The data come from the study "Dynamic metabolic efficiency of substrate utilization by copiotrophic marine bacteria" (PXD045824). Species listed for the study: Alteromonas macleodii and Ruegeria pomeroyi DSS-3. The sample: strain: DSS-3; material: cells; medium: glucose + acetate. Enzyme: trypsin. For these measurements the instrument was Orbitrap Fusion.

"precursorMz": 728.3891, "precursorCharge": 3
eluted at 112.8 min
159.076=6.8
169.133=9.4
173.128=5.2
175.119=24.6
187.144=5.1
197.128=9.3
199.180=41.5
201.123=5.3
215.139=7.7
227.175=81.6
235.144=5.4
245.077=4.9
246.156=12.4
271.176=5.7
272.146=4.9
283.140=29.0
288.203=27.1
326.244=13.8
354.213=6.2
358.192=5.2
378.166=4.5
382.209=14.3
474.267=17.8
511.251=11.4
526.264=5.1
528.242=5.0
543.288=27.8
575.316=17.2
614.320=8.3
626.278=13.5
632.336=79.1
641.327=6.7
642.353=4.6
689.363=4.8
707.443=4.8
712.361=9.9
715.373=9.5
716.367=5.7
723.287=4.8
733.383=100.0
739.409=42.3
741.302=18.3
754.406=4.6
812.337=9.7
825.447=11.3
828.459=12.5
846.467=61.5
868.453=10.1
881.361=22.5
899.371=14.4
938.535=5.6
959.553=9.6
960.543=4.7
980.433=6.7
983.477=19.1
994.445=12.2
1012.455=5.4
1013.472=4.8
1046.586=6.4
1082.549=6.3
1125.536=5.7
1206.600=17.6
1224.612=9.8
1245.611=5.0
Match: ILVPGQVEDDASILTGTGEIR
How sure: 0.99
Mods: none
Calculated mass: 2182.1481 Da
Explained intensity: 68%
Cleavages seen: 12 of 20
Neutral mass: 2182.145 Da
Residues the ladder does not order: P4-V7, E8-A11, G18-E19
Fragment ions:
- 175.119: y1
- 288.203: y2
- 474.267: y4
- 575.316: y5
- 632.336: y6
- 733.383: y7
- 846.467: y8
- 959.553: y9
- 1046.586: y10
- 227.175: b2
- 326.244: b3
- 707.443: b7
- 1224.612: b12
- 271.176: y2-NH3
- 614.320: y6-H2O
- 715.373: y7-H2O
- 358.192: y7-H2O^2
- 828.459: y8-H2O
- 1206.600: b12-H2O
- 199.180: a2
- 159.076: int AS
- 169.133: int VP-CO
- 173.128: int SI-CO
- 187.144: int LT-CO
- 197.128: int VP
- 201.123: int SI
- 215.139: int LT
- 245.077: int ED
- 283.140: int PGQ
- 382.209: int VPGQ
- 511.251: int PGQVE
- 626.278: int PGQVED
Probable co-eluting peptide: AAAGGEAIALLYVDEPVPAEAR (3+), giving y2 246.156, b7 528.242, y5 543.288, b8 641.327, y6 642.353, b9 712.361, y7 739.409, b10 825.447, y8 868.453, b11 938.535, y9 983.477, y10 1082.549, y11 1245.611